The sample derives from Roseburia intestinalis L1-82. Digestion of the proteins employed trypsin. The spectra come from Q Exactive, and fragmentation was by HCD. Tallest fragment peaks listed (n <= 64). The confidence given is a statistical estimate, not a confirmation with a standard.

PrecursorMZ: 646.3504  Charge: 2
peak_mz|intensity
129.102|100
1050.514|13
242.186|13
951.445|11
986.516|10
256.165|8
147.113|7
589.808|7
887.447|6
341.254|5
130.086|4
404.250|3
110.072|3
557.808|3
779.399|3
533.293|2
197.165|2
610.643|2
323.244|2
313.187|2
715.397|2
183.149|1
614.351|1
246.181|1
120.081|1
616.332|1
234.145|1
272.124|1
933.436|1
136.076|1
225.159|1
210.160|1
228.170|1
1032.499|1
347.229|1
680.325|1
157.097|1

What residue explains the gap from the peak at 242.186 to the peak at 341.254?
The distance between the peaks is 99.068, which fits the residue mass of valine (V), 99.068.

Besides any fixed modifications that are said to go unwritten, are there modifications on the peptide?
Yes, report oxidation on M7.

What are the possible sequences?
#1 IKVGDVM[+15.9949]EGTVK, high, 99%

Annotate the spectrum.
129.102 = y1-H2O+, 1050.514 = y10+, 242.186 = b2+, 951.445 = y9+, 986.516 = y10-CH4SO+, 147.113 = y1+, 589.808 = y11++, 887.447 = y9-CH4SO+, 341.254 = b3+, 130.086 = y1-NH3+, 404.250 = y4+, 557.808 = y11-CH4SO++, 779.399 = y7+, 533.293 = y5+, 323.244 = b3-H2O+, 715.397 = y7-CH4SO+, 614.351 = p-CH4SO++, 246.181 = y2+, 616.332 = y6-CH4SO+, 272.124 = internal-VGD, 933.436 = y9-H2O+, 225.159 = b2-NH3+, 228.170 = y2-H2O+, 1032.499 = y10-H2O+, 347.229 = y3+, 680.325 = y6+

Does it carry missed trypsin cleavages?
Total missed: 1 (after K2).

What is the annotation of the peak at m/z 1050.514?
You are looking at y10+ at m/z 1050.514, which corresponds to the last 10 residues (VGDVMEGTVK), charge 1+.

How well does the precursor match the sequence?
Computed m/z 646.3499, giving +0.7 ppm error.